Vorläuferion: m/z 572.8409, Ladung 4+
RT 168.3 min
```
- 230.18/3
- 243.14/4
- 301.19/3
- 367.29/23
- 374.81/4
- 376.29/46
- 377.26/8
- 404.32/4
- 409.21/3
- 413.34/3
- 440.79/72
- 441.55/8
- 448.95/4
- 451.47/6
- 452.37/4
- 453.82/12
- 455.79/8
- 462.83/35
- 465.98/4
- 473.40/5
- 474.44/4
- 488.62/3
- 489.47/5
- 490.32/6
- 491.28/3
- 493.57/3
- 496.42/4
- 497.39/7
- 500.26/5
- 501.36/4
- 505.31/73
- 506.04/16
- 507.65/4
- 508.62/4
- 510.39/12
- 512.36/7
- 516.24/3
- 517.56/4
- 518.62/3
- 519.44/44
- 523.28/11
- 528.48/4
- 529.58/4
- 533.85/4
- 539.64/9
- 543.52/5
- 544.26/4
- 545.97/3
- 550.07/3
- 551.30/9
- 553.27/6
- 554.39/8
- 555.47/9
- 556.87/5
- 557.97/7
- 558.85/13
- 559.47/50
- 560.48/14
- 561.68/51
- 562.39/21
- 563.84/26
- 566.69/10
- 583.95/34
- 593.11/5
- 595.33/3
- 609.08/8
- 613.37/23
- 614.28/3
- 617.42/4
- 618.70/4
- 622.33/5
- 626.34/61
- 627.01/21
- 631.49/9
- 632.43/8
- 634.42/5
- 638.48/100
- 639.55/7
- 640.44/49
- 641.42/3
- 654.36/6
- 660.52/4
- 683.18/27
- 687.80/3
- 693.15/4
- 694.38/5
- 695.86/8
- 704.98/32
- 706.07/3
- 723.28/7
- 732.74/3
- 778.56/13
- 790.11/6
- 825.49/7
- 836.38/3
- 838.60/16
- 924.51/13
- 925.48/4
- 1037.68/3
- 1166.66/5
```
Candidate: [TMT6plex]-APNTPDVLEIEFK[TMT6plex]K[TMT6plex]
Estimated confidence: very strong, 99%
Modifications: a TMT 6/10/11-plex tag on the N-terminus, a TMT 6/10/11-plex tag on K13 and a TMT 6/10/11-plex tag on K14 | Elemental formula: C97[13C]12H177N20[15N]3O29 | Matched intensity: 55% | Protein: Argininosuccinate synthase (Ass1, P09034) | Protein positions: 216-229 | Protein's organism: Rattus norvegicus | Measured neutral mass: 2287.334 Da | Residues the ladder does not order: P2-N3
Identified fragments: b1 (301.19), y2++ (367.29), y1 (376.29), y1 iso1 (377.26), y3++ (440.79), b7-H2O++ (453.82), b7++ (462.83), y4++ (505.31), b8-H2O++ (510.39), b3 (512.36), b8++ (519.44), y10+++ (559.47), b9++ (583.95), b4 (613.37), b4 iso1 (614.28), y6++ (626.34), b10-H2O++ or y12+++ (631.49), b10++ (640.44), y7++ (683.18), b11-H2O++ (695.86), b11++ (704.98), b12++ (778.56), y9++ (790.11), b6 (825.49), y10++ (838.60), b7 (924.51), b7 iso1 (925.48), b8 (1037.68), b9 (1166.66)

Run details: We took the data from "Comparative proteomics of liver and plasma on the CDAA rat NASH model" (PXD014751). The sample is from Rattus norvegicus. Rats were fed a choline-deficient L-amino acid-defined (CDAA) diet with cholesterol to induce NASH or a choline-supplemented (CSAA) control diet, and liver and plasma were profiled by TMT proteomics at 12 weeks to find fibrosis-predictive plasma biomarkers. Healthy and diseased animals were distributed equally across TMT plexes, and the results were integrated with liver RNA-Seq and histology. The sample: strain: Han Wistar (RjHan:WI); time: 12 weeks on diet; diet: CDAA and CSAA animals mixed in one TMT plex. The proteins were cleaved with trypsin. The measurements used Orbitrap Fusion Lumos as the mass spectrometer and CID for fragmentation. Low-resolution MS/MS; allow 0.5 m/z on fragment masses.